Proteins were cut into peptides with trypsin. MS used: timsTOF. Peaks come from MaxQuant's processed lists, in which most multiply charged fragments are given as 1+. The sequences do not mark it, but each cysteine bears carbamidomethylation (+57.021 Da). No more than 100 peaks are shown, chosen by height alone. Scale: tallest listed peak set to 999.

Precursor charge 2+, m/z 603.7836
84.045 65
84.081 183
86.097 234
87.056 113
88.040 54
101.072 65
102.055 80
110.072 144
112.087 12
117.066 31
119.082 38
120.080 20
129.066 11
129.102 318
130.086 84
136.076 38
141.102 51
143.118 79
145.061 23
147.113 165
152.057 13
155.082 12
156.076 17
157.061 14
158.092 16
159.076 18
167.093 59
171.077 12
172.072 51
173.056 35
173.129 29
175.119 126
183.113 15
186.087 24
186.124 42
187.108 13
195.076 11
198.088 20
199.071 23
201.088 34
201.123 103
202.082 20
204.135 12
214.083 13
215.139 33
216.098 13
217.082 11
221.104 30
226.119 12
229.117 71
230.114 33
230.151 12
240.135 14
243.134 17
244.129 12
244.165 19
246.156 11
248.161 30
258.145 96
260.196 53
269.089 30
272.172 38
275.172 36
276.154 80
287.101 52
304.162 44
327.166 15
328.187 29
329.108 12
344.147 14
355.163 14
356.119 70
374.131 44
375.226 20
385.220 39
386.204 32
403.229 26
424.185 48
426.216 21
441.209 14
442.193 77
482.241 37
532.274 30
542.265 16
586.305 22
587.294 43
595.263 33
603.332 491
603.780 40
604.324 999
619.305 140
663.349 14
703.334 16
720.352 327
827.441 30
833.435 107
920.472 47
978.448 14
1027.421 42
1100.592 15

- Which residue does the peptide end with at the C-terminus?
  Lysine, i.e. K.

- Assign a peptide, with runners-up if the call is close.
    DGNSLTSEQQK	99%

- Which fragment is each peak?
  y1 147.11; y2 275.17; y3 403.23; y4 532.27; y5 619.31; y6 720.35; y7 833.44; y8 920.47; b2 173.06; b3 287.10; b4 374.13; y1-H2O 129.10; y1-NH3 130.09; y2-NH3 258.15; y3-H2O 385.22; y3-NH3 386.20; y6-NH3 703.33; b3-H2O 269.09; b4-H2O 356.12; a1 88.04; a2 145.06; p-NH3 2+ 595.26; p 2+ 603.78; imm E-H2O 84.05; imm K-NH3 84.08; imm L/I 86.10; imm N 87.06; imm Q 101.07; imm E 102.06

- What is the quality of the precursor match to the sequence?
  The deviation from the calculated m/z of 603.7835 is +0.2 ppm.